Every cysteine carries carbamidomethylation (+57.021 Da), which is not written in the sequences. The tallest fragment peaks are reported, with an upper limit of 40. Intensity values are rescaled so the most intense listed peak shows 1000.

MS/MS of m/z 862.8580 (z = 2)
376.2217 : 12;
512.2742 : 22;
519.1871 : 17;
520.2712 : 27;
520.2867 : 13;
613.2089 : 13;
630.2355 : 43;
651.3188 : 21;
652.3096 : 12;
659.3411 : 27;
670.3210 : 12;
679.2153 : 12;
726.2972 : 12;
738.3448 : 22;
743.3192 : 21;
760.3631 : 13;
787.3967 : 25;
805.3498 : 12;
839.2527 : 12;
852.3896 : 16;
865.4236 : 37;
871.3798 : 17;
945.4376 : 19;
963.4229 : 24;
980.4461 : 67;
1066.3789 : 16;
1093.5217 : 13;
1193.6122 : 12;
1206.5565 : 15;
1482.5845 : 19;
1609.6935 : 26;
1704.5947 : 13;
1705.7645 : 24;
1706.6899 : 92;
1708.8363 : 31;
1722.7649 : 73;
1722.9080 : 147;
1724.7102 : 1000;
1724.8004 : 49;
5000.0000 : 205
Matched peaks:
ion	m/z
y4	512.2742
b4	519.1871
y5	659.3411
b5	679.2153
y6	787.3967
y12 2+	805.3498
b6	839.2527
b8	1066.3789
y12	1609.6935
precursor	1724.7102
First choice: DKCDCCVQFYTTK 90%
Modifications: only the fixed ones
Share of listed intensity explained: 52%
Bonds covered: 7 of 12
Precursor neutral mass: 1723.701 Da
Order not shown by the fragments: K2-D4, Y10-K13

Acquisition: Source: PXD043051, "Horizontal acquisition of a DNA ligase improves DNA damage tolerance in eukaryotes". Material from Adineta vaga was analysed. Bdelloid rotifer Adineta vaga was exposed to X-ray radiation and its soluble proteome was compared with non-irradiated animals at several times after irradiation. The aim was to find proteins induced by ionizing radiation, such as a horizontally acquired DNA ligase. For digestion, trypsin was used. Spectra from timsTOF Pro.